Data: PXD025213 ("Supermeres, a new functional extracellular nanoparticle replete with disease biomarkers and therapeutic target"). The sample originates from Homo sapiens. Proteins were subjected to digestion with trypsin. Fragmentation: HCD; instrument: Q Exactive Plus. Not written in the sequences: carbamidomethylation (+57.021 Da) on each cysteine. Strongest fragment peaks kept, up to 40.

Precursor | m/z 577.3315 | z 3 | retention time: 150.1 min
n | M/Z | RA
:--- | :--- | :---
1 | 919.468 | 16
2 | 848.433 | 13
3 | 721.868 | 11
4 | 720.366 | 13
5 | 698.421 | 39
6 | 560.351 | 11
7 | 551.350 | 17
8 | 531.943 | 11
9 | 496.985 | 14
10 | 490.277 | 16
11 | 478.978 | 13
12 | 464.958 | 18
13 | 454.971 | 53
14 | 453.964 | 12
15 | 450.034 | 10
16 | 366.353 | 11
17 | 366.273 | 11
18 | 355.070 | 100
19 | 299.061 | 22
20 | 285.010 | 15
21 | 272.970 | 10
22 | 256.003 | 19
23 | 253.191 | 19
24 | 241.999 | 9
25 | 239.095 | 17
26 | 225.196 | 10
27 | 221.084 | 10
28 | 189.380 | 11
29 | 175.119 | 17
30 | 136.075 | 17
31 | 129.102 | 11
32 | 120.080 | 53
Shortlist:
1. (+26.02)-ILLANFLAQTEALMR, probable
Modifications: an acetaldehyde adduct on the N-terminus; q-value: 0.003; Organism: Homo sapiens; Precursor neutral mass: 1728.973 Da; Order not shown by the fragments: I1-L2, A4-N5, T10-E11, A12-M14
Labelled peaks: imm(F) = 120.080; y1 = 175.119; a2 = 225.196; b2 = 253.191; b3 = 366.273; y4 = 490.277; b5 = 551.350; b6 = 698.421; y6 = 720.366; y7 = 848.433; y8 = 919.468